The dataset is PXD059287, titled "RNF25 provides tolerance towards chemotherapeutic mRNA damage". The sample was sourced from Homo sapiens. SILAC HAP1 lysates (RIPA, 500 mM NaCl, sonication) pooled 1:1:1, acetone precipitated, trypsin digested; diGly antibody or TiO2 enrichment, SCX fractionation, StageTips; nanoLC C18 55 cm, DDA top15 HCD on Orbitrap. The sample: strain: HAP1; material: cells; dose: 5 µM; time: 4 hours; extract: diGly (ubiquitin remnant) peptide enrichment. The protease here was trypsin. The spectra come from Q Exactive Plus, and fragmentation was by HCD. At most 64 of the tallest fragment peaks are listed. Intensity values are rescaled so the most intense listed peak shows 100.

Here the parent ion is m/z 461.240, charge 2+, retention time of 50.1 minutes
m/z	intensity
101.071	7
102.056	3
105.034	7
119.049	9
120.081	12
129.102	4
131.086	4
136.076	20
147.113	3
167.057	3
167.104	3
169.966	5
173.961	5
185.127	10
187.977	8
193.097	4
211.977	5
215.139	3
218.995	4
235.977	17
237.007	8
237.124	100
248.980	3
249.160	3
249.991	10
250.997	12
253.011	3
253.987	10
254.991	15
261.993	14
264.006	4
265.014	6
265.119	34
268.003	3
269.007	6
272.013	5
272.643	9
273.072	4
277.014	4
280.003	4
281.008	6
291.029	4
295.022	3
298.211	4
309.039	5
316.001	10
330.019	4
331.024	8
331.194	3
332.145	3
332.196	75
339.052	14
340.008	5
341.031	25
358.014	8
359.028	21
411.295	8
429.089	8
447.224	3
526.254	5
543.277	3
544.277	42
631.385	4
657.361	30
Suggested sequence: TYLPDFR[Label:13C(6)15N(4)]
Assignment confidence: 99%
Mods: a heavy SILAC label on R7 | Molecular formula: C37[13C]6H62N6[15N]4O12 | Backbone bonds with an ion: 5 of 6 | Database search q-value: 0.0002 | Protein: GDP-L-fucose synthase (GFUS, Q13630) | Taxon: Homo sapiens | Precursor neutral mass: 920.465 Da | Residues the ladder does not order: T1-Y2
Explained peaks: 120.08 = F immonium, 136.08 = Y immonium, 185.13 = y1, 237.12 = a2, 265.12 = b2, 272.64 = y4++, 332.20 = y2, 447.22 = y3, 544.28 = y4, 657.36 = y5